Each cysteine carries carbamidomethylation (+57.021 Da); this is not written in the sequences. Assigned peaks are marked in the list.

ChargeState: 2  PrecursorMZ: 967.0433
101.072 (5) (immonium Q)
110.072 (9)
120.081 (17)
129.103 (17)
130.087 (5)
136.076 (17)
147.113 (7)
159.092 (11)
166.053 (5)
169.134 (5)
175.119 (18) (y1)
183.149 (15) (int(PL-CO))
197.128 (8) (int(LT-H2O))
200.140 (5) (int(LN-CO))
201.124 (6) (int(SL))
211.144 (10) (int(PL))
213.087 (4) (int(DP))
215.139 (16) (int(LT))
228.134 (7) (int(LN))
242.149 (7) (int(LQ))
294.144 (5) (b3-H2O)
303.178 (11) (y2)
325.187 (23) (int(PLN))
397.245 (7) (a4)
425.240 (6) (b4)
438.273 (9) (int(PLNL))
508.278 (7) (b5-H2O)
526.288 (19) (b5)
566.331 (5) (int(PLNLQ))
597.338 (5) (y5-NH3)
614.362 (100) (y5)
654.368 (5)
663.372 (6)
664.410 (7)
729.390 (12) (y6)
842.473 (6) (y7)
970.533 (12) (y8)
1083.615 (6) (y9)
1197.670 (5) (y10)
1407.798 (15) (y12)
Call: [-17.0265]-QSLLTPLNLQIDPTIQR
Confidence in the match: confident, 99%
Precursor error: +2.1 ppm
Matched intensity: 76%
Backbone bonds with an ion: 10 of 16
From protein: Keratin, type II cytoskeletal 6A (KRT6A, P02538)
Taxon: Homo sapiens
Measured neutral mass: 1932.072 Da

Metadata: Sample origin: Homo sapiens. The sample: strain: HUVEC (primary human umbilical vein endothelial cells); material: endothelial cells; treatment: interleukin 1-beta; extract: cytoplasmic fraction; method: Q Exactive, data-dependent acquisition, label-free. Fragmentation: HCD.